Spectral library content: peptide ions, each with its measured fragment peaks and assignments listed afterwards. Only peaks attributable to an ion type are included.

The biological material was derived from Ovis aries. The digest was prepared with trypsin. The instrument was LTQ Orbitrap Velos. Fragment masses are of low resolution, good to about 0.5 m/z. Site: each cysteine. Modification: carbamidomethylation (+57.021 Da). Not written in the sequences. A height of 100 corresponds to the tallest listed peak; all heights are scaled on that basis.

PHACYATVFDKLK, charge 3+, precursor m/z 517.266
650.5 | 100 y(5)
651.5 | 29 y(5) 13C
235.1 | 26 b(2)
850.5 | 22 y(7)
658.6 | 22 y(11)^2+
700.4 | 21 b(6)
801.4 | 21 b(7)
749.5 | 19 y(6)
629.3 | 15 b(5)
466.3 | 13 b(4)
388.4 | 12 y(3)
485.3 | 10 y(12)^3+ or y(4)-H2O
632.5 | 10 y(5)-H2O
392.3 | 9 b(7)-H2O^2+
649.5 | 8 y(11)-H2O^2+
900.5 | 8 b(8)
750.6 | 7 y(6) 13C
375.3 | 7 y(6)^2+
702.4 | 6 b(12)^2+
260.2 | 6 y(2)
Assignment confidence: confident, 99%